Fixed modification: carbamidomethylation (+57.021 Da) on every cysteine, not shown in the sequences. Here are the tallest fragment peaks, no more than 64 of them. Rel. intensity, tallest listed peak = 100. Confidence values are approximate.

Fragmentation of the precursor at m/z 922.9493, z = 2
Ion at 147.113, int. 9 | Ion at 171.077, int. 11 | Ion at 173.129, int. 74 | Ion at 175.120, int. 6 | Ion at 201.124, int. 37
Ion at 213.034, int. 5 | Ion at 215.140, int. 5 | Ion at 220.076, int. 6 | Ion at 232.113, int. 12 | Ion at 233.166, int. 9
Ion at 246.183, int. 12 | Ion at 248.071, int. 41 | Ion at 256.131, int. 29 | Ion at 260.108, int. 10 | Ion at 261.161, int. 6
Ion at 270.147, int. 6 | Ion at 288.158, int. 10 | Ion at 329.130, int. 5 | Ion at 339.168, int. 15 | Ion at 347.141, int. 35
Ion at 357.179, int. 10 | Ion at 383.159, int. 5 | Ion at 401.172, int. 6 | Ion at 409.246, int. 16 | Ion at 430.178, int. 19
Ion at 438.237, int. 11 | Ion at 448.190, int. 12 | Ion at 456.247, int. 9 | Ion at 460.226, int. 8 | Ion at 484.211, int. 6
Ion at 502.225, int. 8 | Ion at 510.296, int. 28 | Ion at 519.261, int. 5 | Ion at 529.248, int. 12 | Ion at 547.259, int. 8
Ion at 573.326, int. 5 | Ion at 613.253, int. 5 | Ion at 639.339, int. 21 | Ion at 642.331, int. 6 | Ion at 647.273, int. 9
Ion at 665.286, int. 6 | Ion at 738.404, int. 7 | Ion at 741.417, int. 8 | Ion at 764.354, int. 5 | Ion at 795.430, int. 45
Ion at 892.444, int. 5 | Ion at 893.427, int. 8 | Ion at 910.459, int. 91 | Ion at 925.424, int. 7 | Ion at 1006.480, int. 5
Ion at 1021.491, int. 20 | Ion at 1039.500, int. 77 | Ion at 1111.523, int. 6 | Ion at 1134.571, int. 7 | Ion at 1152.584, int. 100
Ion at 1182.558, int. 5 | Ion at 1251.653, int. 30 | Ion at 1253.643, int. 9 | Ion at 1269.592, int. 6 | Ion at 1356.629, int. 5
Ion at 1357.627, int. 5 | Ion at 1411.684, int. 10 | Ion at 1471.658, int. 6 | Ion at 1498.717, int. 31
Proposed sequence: FLLDSSASVSHYEFSR
Estimated confidence: good, 90%
Molecular formula: C83H121N21O27; Mass error: +5.4 ppm; Matched intensity: 7%; Backbone bonds with an ion: 8 of 15; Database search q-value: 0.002; Neutral mass: 1843.884 Da; Peptide ends: one end was not made by the enzyme; Stretches of unproven order: F1-L2, S8-V9, S10-S15
Assignments: y1 175.12, y7 925.42, y9 1111.52, y10 1182.56, y11 1269.59, y12 1356.63, y13 1471.66, b2 261.16, y8-H2O 1006.48, y9-H2O^2 547.26, a2 233.17, y12 M+1 1357.63

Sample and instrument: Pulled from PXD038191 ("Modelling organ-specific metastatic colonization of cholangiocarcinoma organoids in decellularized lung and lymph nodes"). Sample organism: Homo sapiens. Sample details: material: decellularized lung tissue. Proteolysis was carried out with trypsin. The measurements used Orbitrap Fusion Lumos as the mass spectrometer and HCD for fragmentation.